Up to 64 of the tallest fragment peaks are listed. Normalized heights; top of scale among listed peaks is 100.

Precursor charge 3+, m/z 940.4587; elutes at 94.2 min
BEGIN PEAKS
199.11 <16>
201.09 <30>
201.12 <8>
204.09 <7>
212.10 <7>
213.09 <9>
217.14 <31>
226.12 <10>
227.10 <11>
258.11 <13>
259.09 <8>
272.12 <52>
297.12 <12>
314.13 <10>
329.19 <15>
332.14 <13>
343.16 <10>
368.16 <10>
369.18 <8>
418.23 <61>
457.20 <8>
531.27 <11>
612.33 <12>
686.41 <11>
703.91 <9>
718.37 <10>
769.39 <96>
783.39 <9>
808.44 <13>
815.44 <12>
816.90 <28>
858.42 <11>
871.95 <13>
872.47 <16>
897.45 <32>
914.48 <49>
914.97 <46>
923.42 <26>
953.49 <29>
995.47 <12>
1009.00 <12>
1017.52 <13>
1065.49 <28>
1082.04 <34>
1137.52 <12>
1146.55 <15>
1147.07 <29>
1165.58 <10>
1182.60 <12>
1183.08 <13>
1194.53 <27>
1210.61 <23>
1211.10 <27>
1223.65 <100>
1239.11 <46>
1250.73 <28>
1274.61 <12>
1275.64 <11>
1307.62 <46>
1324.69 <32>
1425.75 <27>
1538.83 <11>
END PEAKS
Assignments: 329.19 y3+, 769.39 y8+, 897.45 y9+, 1223.65 y12+, 612.33 y12++, 1324.69 y13+, 1425.75 y14+, 1538.83 y15+, 871.95 y17++, 953.49 y18++, 1017.52 y19++, 1082.04 y20++, 1146.55 y21++, 1210.61 y23++, 1239.11 y24++, 1274.61 y25++, 272.12 b3+, 343.16 b4+, 457.20 b6+, 1009.00 y19-NH3++, 199.11 int TP, 201.09 int AE, 226.12 int QP, 258.11 int EQ, 259.09 int EE
Likeliest peptide: AAEAGGAEEQYGFLTTPTKQPGAQSPGR (0.99)
Chemical formula: C121H187N35O43
Theoretical neutral mass: 2818.3522 Da
Mass error: +0.7 ppm
Explained intensity: 49%
Cleavages seen: 16 of 27
Order not shown by the fragments: A1-E3, G12-F13, P17-K19, P21-S25, P26-R28

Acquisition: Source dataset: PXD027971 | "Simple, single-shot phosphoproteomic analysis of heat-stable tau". The study covers Macaca mulatta and Rattus norvegicus. enzyme=trypsin. Spectra from Q Exactive.